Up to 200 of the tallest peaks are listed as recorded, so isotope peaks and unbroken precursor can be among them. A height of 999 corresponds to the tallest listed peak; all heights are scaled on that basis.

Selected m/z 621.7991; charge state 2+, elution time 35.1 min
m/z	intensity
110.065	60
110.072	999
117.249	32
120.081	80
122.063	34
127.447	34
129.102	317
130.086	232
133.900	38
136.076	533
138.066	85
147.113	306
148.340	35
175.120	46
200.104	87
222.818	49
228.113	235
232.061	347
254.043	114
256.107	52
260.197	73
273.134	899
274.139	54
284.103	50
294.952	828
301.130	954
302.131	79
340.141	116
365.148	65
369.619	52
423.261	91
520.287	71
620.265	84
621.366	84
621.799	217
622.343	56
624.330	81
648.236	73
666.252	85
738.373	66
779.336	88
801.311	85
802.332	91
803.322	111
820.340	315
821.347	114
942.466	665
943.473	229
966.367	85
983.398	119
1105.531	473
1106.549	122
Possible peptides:
1) HYGFNSNYLK (prob. 99%)
Formula: C58H79N15O16
Monoisotopic mass: 1241.5829 Da
Precursor mass error: +0.6 ppm
Backbone bonds with an ion: 7 of 9
Protein: Epoxide hydrolase 1 (EPHX1, P07099)
Protein's organism: Homo sapiens
Order not shown by the fragments: G3-F4, S6-N7
Matched peaks: 110.072: imm(H), 120.081: imm(F), 129.102: y1-H2O, 130.086: y1-NH3, 136.076: imm(Y), 147.113: y1, 260.197: y2, 273.134: a2, 274.139: a2 iso1, 301.130: b2, 302.131: b2 iso1, 340.141: b3-H2O, 365.148: int. SNY, 423.261: y3, 621.799: precursor++, 624.330: y5, 738.373: y6, 802.332: b7-H2O, 820.340: b7, 821.347: b7 iso1, 942.466: y8, 943.473: y8 iso1, 966.367: b8-NH3, 983.398: b8, 1105.531: y9

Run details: The sample derives from Homo sapiens. The data were collected using HCD fragmentation.